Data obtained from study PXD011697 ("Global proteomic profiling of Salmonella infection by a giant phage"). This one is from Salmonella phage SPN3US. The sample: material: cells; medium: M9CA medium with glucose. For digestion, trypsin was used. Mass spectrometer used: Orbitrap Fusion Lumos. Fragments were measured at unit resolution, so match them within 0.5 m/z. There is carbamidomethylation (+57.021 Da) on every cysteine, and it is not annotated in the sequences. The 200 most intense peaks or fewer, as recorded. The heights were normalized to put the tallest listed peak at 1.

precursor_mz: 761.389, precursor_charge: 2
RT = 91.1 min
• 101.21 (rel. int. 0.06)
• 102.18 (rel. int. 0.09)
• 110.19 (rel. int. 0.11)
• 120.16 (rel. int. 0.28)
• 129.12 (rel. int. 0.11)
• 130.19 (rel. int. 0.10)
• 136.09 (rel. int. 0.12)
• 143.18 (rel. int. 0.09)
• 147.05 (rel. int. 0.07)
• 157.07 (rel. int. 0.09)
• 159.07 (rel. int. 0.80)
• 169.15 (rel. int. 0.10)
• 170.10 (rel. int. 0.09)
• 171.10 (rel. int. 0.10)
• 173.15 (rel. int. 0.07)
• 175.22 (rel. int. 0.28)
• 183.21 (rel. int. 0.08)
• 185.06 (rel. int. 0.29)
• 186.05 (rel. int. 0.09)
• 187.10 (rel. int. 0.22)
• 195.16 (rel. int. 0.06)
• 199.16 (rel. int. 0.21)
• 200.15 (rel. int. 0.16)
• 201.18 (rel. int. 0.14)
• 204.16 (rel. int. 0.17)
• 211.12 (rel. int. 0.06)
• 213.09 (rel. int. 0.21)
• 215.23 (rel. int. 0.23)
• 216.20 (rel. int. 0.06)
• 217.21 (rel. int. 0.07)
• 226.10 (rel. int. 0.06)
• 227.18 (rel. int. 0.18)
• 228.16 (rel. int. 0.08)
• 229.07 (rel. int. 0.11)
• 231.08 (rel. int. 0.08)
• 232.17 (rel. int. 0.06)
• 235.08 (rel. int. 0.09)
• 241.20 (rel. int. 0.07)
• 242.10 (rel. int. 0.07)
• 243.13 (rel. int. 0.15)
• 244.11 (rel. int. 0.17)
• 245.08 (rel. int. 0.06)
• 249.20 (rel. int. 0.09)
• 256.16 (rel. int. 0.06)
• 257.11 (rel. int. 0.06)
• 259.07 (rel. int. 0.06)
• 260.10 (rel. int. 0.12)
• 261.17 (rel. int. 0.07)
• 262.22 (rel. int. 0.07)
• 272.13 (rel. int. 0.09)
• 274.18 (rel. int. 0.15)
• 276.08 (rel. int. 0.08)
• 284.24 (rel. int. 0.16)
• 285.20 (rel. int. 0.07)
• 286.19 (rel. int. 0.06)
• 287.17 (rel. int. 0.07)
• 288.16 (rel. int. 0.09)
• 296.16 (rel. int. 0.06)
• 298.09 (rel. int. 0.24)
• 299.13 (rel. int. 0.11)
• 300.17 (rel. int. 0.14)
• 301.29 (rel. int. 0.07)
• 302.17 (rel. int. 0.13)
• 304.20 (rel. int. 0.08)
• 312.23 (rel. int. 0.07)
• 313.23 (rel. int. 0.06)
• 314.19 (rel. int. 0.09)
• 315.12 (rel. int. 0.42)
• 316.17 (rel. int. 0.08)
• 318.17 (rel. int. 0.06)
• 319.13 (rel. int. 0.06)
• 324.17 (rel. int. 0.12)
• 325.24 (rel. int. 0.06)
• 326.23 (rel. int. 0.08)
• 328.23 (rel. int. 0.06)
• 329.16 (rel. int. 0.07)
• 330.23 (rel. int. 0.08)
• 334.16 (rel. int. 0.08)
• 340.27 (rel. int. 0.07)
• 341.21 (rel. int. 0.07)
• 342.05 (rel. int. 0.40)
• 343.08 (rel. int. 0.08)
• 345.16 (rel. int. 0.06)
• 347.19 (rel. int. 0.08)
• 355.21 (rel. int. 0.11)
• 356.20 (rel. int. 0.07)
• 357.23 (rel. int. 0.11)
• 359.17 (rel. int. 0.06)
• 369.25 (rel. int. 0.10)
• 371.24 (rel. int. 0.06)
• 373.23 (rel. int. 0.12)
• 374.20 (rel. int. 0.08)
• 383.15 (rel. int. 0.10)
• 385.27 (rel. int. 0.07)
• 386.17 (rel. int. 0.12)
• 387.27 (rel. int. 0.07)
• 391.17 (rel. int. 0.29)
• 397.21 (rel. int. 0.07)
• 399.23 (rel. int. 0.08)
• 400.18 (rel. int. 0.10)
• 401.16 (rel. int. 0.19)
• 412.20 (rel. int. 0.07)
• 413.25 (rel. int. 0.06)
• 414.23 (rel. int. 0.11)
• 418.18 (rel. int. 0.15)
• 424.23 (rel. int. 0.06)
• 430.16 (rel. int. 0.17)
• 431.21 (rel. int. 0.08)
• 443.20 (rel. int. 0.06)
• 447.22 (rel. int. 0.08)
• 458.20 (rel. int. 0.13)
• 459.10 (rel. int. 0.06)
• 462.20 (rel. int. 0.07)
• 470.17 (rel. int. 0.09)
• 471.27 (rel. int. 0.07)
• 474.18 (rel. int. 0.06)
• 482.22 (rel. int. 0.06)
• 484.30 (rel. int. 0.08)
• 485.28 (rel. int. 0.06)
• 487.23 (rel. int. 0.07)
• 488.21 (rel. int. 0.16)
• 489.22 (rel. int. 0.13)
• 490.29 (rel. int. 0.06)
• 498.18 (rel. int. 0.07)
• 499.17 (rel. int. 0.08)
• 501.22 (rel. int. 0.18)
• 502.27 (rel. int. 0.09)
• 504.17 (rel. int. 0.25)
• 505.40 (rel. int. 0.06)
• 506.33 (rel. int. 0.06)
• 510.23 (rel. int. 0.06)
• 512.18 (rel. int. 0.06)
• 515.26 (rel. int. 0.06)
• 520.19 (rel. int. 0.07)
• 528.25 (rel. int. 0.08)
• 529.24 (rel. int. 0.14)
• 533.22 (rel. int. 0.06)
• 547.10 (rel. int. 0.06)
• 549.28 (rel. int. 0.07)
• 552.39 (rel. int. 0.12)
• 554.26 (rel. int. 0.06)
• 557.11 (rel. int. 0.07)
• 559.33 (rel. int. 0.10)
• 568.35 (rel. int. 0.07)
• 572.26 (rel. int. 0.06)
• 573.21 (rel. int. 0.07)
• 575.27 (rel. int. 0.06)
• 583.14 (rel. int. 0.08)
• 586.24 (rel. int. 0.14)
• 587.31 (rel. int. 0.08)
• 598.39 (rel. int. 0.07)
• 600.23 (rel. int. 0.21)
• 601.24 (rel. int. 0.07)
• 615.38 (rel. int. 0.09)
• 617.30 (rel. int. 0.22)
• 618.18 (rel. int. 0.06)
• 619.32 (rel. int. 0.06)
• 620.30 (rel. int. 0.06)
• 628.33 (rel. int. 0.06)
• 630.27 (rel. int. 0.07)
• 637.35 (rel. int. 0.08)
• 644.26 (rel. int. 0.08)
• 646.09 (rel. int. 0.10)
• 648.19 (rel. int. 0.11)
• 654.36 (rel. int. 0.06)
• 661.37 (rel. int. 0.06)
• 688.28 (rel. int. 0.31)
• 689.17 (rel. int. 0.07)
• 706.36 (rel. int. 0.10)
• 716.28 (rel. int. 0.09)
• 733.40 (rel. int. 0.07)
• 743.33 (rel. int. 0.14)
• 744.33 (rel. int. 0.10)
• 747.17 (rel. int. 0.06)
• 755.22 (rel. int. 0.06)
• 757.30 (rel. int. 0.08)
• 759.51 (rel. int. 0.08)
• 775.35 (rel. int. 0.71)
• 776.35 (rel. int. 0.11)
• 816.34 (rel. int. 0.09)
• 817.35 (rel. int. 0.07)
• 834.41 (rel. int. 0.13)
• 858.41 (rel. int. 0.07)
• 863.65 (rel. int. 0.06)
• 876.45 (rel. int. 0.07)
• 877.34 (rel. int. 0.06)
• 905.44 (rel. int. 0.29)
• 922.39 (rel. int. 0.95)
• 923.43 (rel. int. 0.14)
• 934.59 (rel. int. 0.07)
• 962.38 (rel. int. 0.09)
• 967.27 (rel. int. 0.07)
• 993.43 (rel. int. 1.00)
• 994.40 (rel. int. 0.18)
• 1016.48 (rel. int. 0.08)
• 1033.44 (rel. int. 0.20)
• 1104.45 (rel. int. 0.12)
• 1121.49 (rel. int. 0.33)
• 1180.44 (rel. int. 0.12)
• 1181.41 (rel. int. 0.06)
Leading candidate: VDWQAFSALLSER
Confidence in the match: 99%
PTMs: none
Chemical formula: C69H104N18O21
Monoisotopic mass: 1520.7623 Da
Explained intensity: 35%
Bonds covered: 11 of 12
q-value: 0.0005
Stretches of unproven order: V1-D2
Annotation: 120.16 -> Imm-F, 157.07 -> y1-H2O, 159.07 -> Imm-W, 175.22 -> y1, 187.10 -> a2, 215.23 -> b2, 304.20 -> y2, 373.23 -> a3 or y3-H2O, 383.15 -> b3-H2O, 391.17 -> y3, 401.16 -> b3, 501.22 -> a4, 504.17 -> y4, 512.18 -> b4-NH3, 529.24 -> b4, 572.26 -> a5, 583.14 -> b5-NH3, 600.23 -> b5, 601.24 -> b5 isotope, 617.30 -> y5, 618.18 -> y5 isotope, 688.28 -> y6, 689.17 -> y6 isotope, 775.35 -> y7, 776.35 -> y7 isotope, 816.34 -> b7-H2O, 834.41 -> b7, 905.44 -> b8 or y8-NH3, 922.39 -> y8, 923.43 -> y8 isotope, 993.43 -> y9, 994.40 -> y9 isotope, 1121.49 -> y10